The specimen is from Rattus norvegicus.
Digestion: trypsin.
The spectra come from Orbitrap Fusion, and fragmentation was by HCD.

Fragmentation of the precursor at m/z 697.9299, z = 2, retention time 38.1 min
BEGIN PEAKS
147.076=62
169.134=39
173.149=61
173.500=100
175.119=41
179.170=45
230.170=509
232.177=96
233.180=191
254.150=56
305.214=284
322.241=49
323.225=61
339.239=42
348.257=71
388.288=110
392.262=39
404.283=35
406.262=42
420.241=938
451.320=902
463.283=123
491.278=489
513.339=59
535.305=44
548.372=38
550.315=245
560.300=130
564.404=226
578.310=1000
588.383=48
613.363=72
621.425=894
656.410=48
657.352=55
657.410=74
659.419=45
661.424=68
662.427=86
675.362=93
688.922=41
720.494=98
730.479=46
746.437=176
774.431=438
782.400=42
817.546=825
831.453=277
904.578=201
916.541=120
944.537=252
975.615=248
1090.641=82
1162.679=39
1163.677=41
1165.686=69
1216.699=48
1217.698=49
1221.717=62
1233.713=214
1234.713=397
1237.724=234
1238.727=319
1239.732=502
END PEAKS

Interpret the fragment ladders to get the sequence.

The 2+ precursor at m/z 697.9299 corresponds to a neutral mass of 1393.845 Da.

Reading the y ions from the C-terminus, with water plus a proton (19.018) as the start:
y1 451.320: +432.302 = K(+304.21)
y2 564.404: +113.084 = L/I
y3 621.425: +57.021 = G
y4 720.494: +99.069 = V
y5 817.546: +97.052 = P
y6 904.578: +87.032 = S
y7 975.615: +71.037 = A
From the last y ion to the intact peptide (MH+): 419.24 = D with the terminal +304.21

Beginning at a proton (1.007), read the b ions from the N-terminus:
b1 420.241: +419.234 = D with the terminal +304.21
b2 491.278: +71.037 = A
b3 578.310: +87.032 = S
b4 675.362: +97.052 = P
b5 774.431: +99.069 = V
b6 831.453: +57.022 = G
b7 944.537: +113.084 = L/I
Interval from the last b ion to the full peptide (MH+ less H2O): 432.30 = K(+304.21)

Result: [TMTpro]-DASPVGLK[TMTpro], 1393.843 Da (calculated). The steps do not tell L from I, so the letters chosen there are not shown by the ladders.

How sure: 99%
Labelled peaks: 254.150 = PVG internal | 305.214 = whole tag | 420.241 = b1 | 451.320 = y1 | 463.283 = a2 | 491.278 = b2 | 550.315 = a3 | 560.300 = b3-H2O | 564.404 = y2 | 578.310 = b3 | 621.425 = y3 | 657.352 = b4-H2O | 675.362 = b4 | 688.922 = precursor-H2O++ | 720.494 = y4 | 746.437 = a5 | 774.431 = b5 | 817.546 = y5 | 831.453 = b6 | 904.578 = y6 | 916.541 = a7 | 944.537 = b7 | 975.615 = y7